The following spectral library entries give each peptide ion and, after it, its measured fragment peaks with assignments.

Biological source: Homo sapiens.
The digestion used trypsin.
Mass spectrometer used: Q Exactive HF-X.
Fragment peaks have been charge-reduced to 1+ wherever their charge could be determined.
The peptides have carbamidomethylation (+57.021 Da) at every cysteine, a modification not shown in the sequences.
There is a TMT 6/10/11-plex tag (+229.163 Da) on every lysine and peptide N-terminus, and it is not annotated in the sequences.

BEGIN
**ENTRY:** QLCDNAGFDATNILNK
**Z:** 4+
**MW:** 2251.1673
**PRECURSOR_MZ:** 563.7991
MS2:
102.055(8.9)
104.053(23.3)
110.072(17.7)
120.081(51.8) = imm. F
133.043(13.6) = imm. C(cam)
136.076(21.6)
159.092(8.0)
173.129(5.8)
175.119(7.3)
177.103(7.7) = int GF-CO
185.056(5.5)
187.072(5.4) = int DA
200.140(6.5)
205.098(6.0) = int GF
216.098(6.1) = int TN
230.078(6.8) = int DN
230.171(100.0) = intact tag
246.124(6.5)
263.103(8.9) = int FD
270.109(6.3)
313.245(5.7)
315.260(5.5)
320.125(11.3) = int GFD
330.271(6.7)
343.255(10.2)
358.230(41.0) = b1+
376.277(85.4) = y1+
377.240(7.1)
457.298(34.9)
463.309(7.6)
471.315(45.3) = b2+
475.345(19.4)
490.320(89.8) = y2+
539.338(8.5)
556.369(13.3)
576.393(17.9)
586.378(9.1) = y3-NH3+
603.405(53.5) = y3+
629.420(5.4)
631.345(22.9) = b3+
647.431(11.4)
660.430(15.8)
681.358(9.6)
695.405(7.8)
716.490(5.3) = y4+
746.373(23.7) = b4+
773.380(8.6)
778.473(6.6)
812.400(8.4)
823.494(5.8)
860.416(25.6) = b5+
872.448(6.8)
931.453(36.3) = b6+
934.610(14.6)
945.579(11.0)
971.449(17.7) = b7-NH3+
988.474(18.6) = b7+
1032.481(5.6)
1063.654(10.1)
1221.723(5.6)
1233.544(9.5) = b9-NH3+
1319.741(6.7)
1477.813(8.1)
1606.854(5.3)
END
Confidence: 0.99

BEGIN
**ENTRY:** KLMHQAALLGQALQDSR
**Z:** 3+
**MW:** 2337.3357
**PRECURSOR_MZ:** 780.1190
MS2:
101.071(7.9) = imm. Q
104.053(5.4) = imm. M
110.071(20.3) = imm. H
120.081(6.6)
155.126(5.0)
156.124(5.4)
158.093(7.6) = y1-NH3+
169.134(5.0)
173.150(7.5)
175.087(26.7)
175.119(35.8) = y1+
186.153(5.5)
230.171(85.4) = intact tag
262.152(84.3) = y2+
273.213(16.7)
301.208(45.9)
344.214(5.3)
344.250(18.0)
372.245(41.4)
376.277(7.8)
559.434(5.3) = a1+
568.367(4.9)
586.341(19.0)
587.429(17.5) = b1+
672.519(12.9) = a2+
689.359(6.0) = y6+
700.514(23.1) = b2+
783.456(11.5)
803.560(14.9) = a3+
812.437(14.2)
831.555(39.2) = b3+
874.440(31.8) = y8+
891.455(5.7)
914.498(5.2)
940.618(43.5) = a4+
968.612(53.7) = b4+
971.521(11.5)
985.640(22.5)
987.524(23.0) = y9+
992.504(8.5)
1042.557(10.2)
1068.678(28.1) = a5+
1096.672(79.7) = b5+
1100.609(13.7) = y10+
1139.714(9.3) = a6+
1167.710(78.8) = b6+
1171.648(15.0) = y11+
1188.626(37.4)
1210.752(9.6) = a7+
1238.747(81.2) = b7+
1242.683(19.0) = y12+
1259.662(11.8)
1289.696(10.9)
1323.837(8.2) = a8+
1330.699(5.8)
1351.831(30.3) = b8+
1370.740(6.7) = y13+
1401.733(12.3)
1403.739(28.6)
1464.917(6.6) = b9+
1559.864(100.0)
1963.185(5.5)
2181.217(8.6)
2184.228(5.5)
END
Confidence: 0.99

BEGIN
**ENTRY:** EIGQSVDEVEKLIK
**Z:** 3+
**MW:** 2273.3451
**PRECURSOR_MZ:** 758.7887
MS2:
102.055(5.7) = imm. E
110.072(11.5)
120.081(15.8)
133.043(6.7)
133.065(5.5)
136.076(15.0)
141.103(5.4)
155.126(4.2)
169.098(5.1)
173.150(8.4)
175.119(6.9)
176.160(5.7)
186.153(5.2)
188.160(5.9)
212.104(10.5)
226.119(4.2)
230.171(94.7) = intact tag
248.182(25.9)
308.075(4.8)
326.085(6.2)
331.219(13.2) = a1+
343.255(6.5)
344.096(4.2)
359.214(35.6) = b1+
362.107(20.7)
376.277(33.1) = y1+
380.117(16.8)
444.303(6.3) = a2+
472.298(11.9) = b2+
480.315(6.6)
489.361(11.9) = y2+
529.319(7.3) = b3+
532.379(6.1)
599.372(4.8)
602.446(9.6) = y3+
627.383(5.9)
657.380(9.1) = b4+
744.412(7.9) = b5+
813.470(8.8)
827.502(8.2)
958.509(13.2) = b7+
959.704(13.3) = y4+
1038.597(13.4)
1087.550(6.1) = b8+
1088.749(7.1) = y5+
1151.682(4.9)
1187.816(8.4) = y6+
1316.859(15.1) = y7+
1617.985(5.1) = y10+
1672.921(10.4) = b11+
1786.009(7.0) = b12+
1803.069(9.0) = y12+
1816.125(7.0)
1900.094(4.4)
1916.151(6.4) = y13+
1961.100(4.4)
2045.194(4.5)
2099.214(4.2)
2117.235(17.6)
2119.241(37.5)
2165.128(5.5)
2257.348(6.6)
2275.364(100.0)
2707.363(5.1)
END
Confidence: 0.99